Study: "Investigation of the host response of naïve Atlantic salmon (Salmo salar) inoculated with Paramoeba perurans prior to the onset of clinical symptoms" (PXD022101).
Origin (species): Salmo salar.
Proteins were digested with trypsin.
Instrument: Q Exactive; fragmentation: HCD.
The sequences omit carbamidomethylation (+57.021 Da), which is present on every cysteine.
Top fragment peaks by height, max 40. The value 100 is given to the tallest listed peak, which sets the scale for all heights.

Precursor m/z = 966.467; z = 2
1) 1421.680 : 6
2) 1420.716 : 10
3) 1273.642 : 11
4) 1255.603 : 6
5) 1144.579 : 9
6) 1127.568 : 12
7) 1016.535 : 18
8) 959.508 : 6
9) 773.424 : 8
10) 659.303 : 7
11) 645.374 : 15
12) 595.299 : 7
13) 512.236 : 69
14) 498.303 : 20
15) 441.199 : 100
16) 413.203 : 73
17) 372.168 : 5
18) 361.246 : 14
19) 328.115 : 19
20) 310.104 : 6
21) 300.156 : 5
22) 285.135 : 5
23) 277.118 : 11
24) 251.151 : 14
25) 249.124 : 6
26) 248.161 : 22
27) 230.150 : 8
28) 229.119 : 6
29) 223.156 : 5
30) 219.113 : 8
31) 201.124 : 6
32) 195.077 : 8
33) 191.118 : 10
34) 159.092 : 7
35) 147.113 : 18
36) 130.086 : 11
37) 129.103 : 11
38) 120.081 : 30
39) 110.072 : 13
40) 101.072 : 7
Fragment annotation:
- 147.113: y1 +K
- 248.161: y2 +T
- 361.246: y3 +L
- 498.303: y4 +H
- 645.374: y5 +F
- 773.424: y6 +Q
- 959.508: y7 +W
- 1016.535: y8 +G
- 1144.579: y9 +Q
- 1273.642: y10 +E
- 1420.716: y11 +F
- 328.115: b3 +[Gln->pyro-Glu]-QTD
- 441.199: b4 +L
- 512.236: b5 +A
- 659.303: b6 +F
- 129.103: y1-H2O
- 130.086: y1-NH3
- 230.150: y2-H2O
- 1127.568: y9-NH3
- 195.077: b2-H2O
- 310.104: b3-H2O
- 413.203: a4
- 191.118: internal-AF-CO
- 201.124: internal-DL-CO
- 219.113: internal-AF
- 223.156: internal-HL-CO
- 229.119: internal-DL
- 249.124: internal-FE-CO
- 251.151: internal-HL
- 277.118: internal-FE
- 285.135: internal-FH
- 300.156: internal-DLA
- 372.168: internal-QGW
- 101.072: immonium Q
- 110.072: immonium H
- 120.081: immonium F
- 159.092: immonium W
First choice: [Gln->pyro-Glu]-QTDLAFEQGWQFHLTK (99%)
PTMs: cyclisation to pyroglutamate on the N-terminus
Elemental formula: C90H126N22O26
Explained intensity: 97%
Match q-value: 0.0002